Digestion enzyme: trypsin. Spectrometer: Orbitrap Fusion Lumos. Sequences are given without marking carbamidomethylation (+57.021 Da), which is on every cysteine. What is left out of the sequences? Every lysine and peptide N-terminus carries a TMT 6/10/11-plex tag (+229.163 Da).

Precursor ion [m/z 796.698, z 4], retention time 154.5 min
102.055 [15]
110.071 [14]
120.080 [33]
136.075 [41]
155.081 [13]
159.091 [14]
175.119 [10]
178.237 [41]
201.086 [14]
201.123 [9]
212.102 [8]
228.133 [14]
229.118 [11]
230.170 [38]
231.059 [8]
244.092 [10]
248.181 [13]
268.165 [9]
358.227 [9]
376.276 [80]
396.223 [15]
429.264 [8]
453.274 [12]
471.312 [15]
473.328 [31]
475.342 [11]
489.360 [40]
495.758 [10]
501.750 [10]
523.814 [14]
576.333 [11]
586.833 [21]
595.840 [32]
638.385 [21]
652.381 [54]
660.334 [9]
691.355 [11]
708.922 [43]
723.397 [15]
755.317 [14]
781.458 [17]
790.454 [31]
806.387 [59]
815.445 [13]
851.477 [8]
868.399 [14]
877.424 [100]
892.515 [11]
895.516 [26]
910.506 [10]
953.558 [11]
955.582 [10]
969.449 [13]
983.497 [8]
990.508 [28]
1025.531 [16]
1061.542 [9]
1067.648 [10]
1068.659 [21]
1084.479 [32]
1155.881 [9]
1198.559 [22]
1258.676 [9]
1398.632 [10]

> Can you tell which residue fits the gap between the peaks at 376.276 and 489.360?
The two peaks differ by 113.084; this matches leucine or isoleucine (L/I), residue mass 113.084.

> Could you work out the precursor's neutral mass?
Result 3182.763 Da; calc: (m/z − 1.00728) × 4.

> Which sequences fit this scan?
{"QVEHPLLSGLLYPGLQALDEEYLK": "confident, 99%"}

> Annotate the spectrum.
y1 +K at 376.28; y2 +L at 489.36; y4 +EY at 781.46; y5 +E at 910.51; y6 +D at 1025.53; b1 +Q at 358.23; b4 +VEH at 723.40; b7 2+ +PLL at 523.81; b9 2+ +SG at 595.84; b10 2+ +L at 652.38; b11 2+ +L at 708.92; b12 2+ +Y at 790.45; b9-H2O 2+ at 586.83; internal PGL at 268.17; internal PGLQ at 396.22; immonium E at 102.06; immonium H at 110.07; immonium Y at 136.08; whole tag at 230.17

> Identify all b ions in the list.
b1, b4, b7, b9, b10, b11 and b12.

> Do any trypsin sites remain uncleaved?
It has none.

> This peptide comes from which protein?
Tyrosine--tRNA ligase (YARS1, A0ABI8AN20), residues 191 to 214.